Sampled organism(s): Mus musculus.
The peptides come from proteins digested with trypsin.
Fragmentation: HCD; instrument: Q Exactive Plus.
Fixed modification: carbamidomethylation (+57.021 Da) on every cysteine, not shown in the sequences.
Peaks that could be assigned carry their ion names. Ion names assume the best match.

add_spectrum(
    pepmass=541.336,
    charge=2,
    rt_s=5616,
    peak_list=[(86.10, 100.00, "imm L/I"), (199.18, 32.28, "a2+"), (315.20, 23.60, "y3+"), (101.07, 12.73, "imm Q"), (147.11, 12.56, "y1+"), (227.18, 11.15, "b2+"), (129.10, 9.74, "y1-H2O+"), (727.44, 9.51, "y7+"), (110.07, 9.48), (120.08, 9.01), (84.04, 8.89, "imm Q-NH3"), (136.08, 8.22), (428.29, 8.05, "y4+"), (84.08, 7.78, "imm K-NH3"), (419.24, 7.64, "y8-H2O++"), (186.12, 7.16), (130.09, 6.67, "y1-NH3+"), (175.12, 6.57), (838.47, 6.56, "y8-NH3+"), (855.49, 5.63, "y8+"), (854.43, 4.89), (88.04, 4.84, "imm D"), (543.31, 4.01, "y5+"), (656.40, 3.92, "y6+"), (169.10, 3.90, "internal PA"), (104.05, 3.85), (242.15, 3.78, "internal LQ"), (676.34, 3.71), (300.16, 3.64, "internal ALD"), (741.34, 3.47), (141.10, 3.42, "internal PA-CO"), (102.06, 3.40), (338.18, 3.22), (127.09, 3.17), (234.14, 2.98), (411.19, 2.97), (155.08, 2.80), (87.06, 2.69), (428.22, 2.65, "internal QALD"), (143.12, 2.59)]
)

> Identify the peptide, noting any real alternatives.
ILQALDLPAK, probability 99%

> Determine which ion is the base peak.
For m/z 86.10, the assignment is imm L/I: the immonium ion of leucine or isoleucine.

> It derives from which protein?
Synaptotagmin-3 (Syt3, O35681), residues 317 to 326 (not unique: other genes encoding it, 1).